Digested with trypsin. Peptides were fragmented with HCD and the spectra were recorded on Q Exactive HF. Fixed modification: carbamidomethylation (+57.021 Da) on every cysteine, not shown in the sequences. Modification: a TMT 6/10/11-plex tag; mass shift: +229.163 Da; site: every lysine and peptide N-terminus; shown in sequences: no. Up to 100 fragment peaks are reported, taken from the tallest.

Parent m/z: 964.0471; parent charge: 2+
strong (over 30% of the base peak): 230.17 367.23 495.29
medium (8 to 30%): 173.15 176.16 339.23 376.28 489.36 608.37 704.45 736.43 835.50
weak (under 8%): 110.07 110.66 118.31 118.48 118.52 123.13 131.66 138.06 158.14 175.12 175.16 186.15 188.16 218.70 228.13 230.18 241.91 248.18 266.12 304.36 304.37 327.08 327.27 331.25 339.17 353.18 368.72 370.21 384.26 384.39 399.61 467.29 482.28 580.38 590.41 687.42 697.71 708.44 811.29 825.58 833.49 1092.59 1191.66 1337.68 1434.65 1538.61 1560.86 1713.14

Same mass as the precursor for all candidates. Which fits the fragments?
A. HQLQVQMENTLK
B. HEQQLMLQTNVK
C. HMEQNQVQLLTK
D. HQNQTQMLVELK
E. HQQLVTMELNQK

Select A (HQLQVQMENTLK). Matched b and y ions by option: 15 for A, 3 for B, 5 for C, 5 for D and 8 for E.

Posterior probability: 99%
Matched peaks:
110.07  imm H
228.13  internal-QV
230.17  whole tag
339.23  a1
367.23  b1
370.21  internal-QLQ
376.28  y1
467.29  a2
482.28  b6 2+
489.36  y2
495.29  b2
580.38  a3
590.41  y3
608.37  b3
687.42  y4-NH3
704.45  y4
708.44  a4
736.43  b4
833.49  y5
835.50  b5
1092.59  y7
1191.66  y8
1337.68  b9
1560.86  y11